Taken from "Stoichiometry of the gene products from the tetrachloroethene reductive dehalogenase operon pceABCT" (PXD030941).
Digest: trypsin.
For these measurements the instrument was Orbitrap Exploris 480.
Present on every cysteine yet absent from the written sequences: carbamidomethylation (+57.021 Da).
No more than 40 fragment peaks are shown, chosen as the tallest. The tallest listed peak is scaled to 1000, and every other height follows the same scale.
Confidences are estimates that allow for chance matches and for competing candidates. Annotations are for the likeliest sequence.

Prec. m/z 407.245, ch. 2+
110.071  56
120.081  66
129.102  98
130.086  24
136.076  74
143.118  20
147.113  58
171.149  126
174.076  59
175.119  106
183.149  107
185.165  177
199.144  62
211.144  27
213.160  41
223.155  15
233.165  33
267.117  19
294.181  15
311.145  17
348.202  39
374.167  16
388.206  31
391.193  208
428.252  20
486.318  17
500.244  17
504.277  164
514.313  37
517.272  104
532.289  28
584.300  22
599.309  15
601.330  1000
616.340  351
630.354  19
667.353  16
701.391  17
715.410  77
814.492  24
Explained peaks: 175.119 -> y1 +R | 391.193 -> y3 +SE | 504.277 -> y4 +I | 601.330 -> y5 +P | 213.160 -> b2 +VL | 374.167 -> y3-NH3 | 584.300 -> y5-NH3 | 185.165 -> a2 | 183.149 -> internal LP-CO | 211.144 -> internal LP
Likeliest peptide: VLPISER
Confidence: 85%
Modifications: none; Elemental formula: C36H64N10O11; Matched intensity: 55%; Cleavages seen: 4 of 6; Measured neutral mass: 812.475 Da